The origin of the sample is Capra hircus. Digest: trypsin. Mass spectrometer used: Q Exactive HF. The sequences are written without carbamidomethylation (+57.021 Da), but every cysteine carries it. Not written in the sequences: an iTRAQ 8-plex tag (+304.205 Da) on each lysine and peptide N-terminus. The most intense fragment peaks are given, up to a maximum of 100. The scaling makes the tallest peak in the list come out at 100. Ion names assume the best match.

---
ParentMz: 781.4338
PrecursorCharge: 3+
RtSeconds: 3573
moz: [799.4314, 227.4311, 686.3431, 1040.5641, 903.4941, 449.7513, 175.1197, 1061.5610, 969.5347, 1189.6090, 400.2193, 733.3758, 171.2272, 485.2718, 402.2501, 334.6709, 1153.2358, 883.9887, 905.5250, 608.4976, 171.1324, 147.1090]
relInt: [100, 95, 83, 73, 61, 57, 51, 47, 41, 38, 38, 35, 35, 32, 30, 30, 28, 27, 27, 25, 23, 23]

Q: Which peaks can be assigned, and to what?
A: 799.4314 [b4] | 686.3431 [b3] | 1040.5641 [b7] | 903.4941 [y8] | 175.1197 [y1] | 1061.5610 [y10] | 969.5347 [b6] | 1189.6090 [y11] | 400.2193 [int. AIQS] | 733.3758 [y6] | 402.2501 [y3]

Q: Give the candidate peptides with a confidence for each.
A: FSM[Oxidation]LVAAIQSAGLTETLNR (good)

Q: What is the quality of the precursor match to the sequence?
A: theoretical_mz=781.4279; error=+7.6 ppm.

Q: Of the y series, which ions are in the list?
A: y1, y3, y6, y8, y10 and y11.

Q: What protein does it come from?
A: Transforming growth factor-beta-induced protein ig-h3 (TGFBI, A0A452DR78), residues 515 to 533.